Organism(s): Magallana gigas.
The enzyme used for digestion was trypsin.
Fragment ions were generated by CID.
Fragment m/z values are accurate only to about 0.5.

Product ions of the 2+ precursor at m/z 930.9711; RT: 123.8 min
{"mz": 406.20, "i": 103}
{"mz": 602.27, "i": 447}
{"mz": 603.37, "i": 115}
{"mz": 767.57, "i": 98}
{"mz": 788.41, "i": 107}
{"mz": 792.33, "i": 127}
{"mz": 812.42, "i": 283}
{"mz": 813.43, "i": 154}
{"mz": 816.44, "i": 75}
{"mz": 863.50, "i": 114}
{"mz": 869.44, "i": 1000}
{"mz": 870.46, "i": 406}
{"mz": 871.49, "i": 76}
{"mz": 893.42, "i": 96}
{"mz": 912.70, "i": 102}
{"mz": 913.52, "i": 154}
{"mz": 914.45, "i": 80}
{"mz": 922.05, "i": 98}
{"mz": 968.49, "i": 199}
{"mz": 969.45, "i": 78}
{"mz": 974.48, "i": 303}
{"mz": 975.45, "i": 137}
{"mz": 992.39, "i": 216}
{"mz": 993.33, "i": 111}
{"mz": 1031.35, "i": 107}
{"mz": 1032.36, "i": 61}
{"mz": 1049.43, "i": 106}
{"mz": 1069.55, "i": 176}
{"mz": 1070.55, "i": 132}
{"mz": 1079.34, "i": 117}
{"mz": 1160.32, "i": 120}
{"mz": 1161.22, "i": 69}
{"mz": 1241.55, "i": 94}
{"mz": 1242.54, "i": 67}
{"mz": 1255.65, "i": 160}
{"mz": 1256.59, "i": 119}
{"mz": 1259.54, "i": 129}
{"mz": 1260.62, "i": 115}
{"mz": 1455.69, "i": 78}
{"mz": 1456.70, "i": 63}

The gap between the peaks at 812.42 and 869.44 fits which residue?
Between the peaks lies a gap of 57.02, matching glycine (G), for which the residue mass is 57.02.

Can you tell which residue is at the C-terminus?
K, that is, lysine.

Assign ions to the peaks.
406.20 y4; 602.27 y6; 812.42 y8; 869.44 y9; 968.49 y10; 1069.55 y11; 1255.65 y12; 792.33 b6; 893.42 b7; 992.39 b8; 1049.43 b9; 1259.54 b11; 1455.69 b13; 974.48 b8-H2O; 1031.35 b9-H2O; 1241.55 b11-H2O; 922.05 parent-H2O++; 603.37 y6 M+1; 813.43 y8 M+1; 870.46 y9 M+1; 969.45 y10 M+1; 975.45 b8-H2O M+1; 993.33 b8 M+1; 1032.36 b9-H2O M+1; 1070.55 y11 M+1; 1256.59 y12 M+1; 1260.62 b11 M+1; 1456.70 b13 M+1

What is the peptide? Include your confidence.
YAELEWTVGPIPVSDGK (99%)